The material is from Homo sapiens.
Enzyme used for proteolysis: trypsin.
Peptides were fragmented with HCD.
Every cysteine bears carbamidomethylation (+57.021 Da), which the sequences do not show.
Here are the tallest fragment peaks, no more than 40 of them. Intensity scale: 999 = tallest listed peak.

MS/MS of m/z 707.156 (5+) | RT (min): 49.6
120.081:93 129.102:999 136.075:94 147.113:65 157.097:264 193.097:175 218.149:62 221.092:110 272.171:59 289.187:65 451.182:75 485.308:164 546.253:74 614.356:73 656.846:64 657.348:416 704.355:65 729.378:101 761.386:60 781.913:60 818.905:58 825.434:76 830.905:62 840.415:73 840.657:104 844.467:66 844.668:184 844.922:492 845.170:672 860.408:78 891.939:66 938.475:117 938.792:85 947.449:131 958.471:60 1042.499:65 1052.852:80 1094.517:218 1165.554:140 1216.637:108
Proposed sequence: GVGYETILKEQKGQSMFVENKAFSMDEPVAAK
Certainty: 0.90
Modified residues: none | Elemental formula: C156H247N39O50S2 | Monoisotopic mass: 3530.7425 Da | Backbone bonds with an ion: 12 of 31 | Source protein: G-protein coupled receptor family C group 5 member C (GPRC5C, Q9NQ84) | Organism: Homo sapiens | Measured neutral mass: 3530.744 Da
Ions assigned:
- 129.102: a2
- 157.097: b2
- 1094.517: y10
- 193.097: int(GY-CO)
- 485.308: y5
- 1165.554: y11
- 947.449: y9
- 221.092: int(GY)
- 729.378: y7
- 136.075: imm. Y
- 120.081: imm. F
- 451.182: int(GYET)
- 614.356: y6
- 891.939: y16 2+
- 704.355: y13 2+
- 147.113: y1
- 289.187: y3
- 218.149: y2